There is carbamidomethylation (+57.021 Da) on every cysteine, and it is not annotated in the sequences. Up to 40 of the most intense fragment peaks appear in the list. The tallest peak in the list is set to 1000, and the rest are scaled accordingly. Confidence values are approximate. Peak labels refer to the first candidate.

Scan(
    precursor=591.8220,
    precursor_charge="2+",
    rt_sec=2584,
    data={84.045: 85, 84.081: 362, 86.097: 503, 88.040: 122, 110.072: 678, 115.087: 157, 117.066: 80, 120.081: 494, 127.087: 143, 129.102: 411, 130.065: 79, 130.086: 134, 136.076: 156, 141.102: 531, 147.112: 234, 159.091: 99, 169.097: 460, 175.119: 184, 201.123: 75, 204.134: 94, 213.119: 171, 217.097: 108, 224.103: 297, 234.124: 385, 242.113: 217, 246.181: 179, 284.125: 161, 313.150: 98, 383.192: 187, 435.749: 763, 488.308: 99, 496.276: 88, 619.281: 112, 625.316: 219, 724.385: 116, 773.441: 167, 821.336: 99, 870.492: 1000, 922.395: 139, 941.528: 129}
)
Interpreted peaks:
  147.11 y(1)+ +K
  246.18 y(2)+ +V
  488.31 y(4)+ +IE
  773.44 y(7)+ +GEV
  870.49 y(8)+ +P
  435.75 y(8)++
  941.53 y(9)+ +A
  242.11 b(3)+ +GSP
  313.15 b(4)+ +A
  129.10 y(1)-H2O+
  130.09 y(1)-NH3+
  224.10 b(3)-H2O+
  117.07 a(2)+
  284.13 PGE internal
  383.19 PGEV internal
  496.28 PGEVI internal
  625.32 PGEVIE internal
  84.05 Imm-E-H2O
  84.08 Imm-K-NH3
  86.10 Imm-L/I
Sequences that fit:
- GSPAPGEVIEVK | very strong
PTMs: none
Chemical formula: C52H87N13O18
Monoisotopic mass: 1181.6292 Da
Intensity explained: 55%
Backbone bonds with an ion: 6 of 11
Taxon: Dreissena polymorpha
Measured neutral mass: 1181.629 Da

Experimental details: The origin of the sample is Dreissena polymorpha. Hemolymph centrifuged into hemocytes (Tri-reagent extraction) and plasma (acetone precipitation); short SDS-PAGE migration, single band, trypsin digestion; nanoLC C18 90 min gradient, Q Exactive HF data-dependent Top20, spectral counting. The protease used was trypsin. Which instrument? Q Exactive HF.